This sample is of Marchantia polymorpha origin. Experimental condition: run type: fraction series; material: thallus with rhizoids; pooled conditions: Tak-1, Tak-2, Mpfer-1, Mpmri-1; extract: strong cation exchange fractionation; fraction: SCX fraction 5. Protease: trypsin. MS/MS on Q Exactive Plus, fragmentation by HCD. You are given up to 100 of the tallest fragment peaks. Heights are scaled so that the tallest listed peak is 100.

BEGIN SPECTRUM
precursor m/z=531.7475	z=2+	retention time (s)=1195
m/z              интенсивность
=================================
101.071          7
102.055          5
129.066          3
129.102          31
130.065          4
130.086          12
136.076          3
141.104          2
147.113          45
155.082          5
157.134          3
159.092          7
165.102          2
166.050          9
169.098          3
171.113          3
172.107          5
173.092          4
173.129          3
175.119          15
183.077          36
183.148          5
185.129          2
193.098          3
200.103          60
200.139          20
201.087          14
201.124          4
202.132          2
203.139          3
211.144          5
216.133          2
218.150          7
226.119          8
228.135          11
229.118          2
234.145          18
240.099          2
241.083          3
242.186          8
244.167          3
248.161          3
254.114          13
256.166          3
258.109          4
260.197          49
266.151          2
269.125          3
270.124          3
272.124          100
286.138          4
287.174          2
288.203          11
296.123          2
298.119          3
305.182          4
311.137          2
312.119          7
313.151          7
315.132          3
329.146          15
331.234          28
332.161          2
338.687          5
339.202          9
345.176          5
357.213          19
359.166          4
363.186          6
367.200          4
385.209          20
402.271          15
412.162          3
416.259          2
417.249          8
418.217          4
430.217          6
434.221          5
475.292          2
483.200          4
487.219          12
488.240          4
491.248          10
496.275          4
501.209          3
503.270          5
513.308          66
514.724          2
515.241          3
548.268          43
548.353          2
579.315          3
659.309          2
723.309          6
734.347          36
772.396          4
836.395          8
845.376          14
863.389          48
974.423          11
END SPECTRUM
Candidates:
  AQEWGGAESK (0.99)
Mods: none; Chemical formula: C45H67N13O17; Mass error: +2.5 ppm; Order taken from the database: A1-Q2
Annotated peaks:
101.07: immonium Q
102.06: immonium E
129.10: y1-H2O
130.09: y1-NH3
147.11: y1
159.09: immonium W
172.11: a2
183.08: b2-NH3
200.10: b2
216.13: y2-H2O
234.15: y2
240.10: int. GAE-H2O
258.11: int. GAE
311.14: b3-H2O
312.12: b3-NH3
315.13: int. GGAE
329.15: b3
345.18: y3-H2O
359.17: y7-NH3(2+)
363.19: y3
434.22: y4
487.22: y9-H2O(2+)
491.25: y5
501.21: int. QEWG
548.27: y6
734.35: y7
845.38: y8-H2O
863.39: y8
974.42: y9-NH3